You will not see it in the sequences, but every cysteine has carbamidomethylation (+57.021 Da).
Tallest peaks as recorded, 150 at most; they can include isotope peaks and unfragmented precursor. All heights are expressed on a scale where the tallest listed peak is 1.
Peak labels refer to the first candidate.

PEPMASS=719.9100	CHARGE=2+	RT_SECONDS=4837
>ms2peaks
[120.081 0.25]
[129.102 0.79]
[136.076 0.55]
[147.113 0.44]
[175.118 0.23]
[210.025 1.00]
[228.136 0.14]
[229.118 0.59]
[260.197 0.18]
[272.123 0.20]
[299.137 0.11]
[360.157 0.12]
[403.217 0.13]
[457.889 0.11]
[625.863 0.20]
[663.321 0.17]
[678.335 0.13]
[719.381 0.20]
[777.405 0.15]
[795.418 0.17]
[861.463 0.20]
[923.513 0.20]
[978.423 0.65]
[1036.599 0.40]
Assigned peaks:
mz,ion
147.113,y1
260.197,y2
795.418,y7
923.513,y8
1036.599,y9
625.863,y11++
403.217,b4
129.102,y1-H2O
777.405,y7-H2O
272.123,b3-H2O
136.076,immonium Y
Best hit: TSTILKDYSAVIK
Estimated probability: 0.99
PTMs: none; Theoretical neutral mass: 1437.8079 Da; Mass error: -1.7 ppm; Explained intensity: 47%; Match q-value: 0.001; Taxon: Caenorhabditis elegans

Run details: The sample was taken from Caenorhabditis elegans. Sample conditions: material: whole worms; extract: tryptic digest of worm lysate. The protease used was trypsin. The peptides were measured on Q Exactive.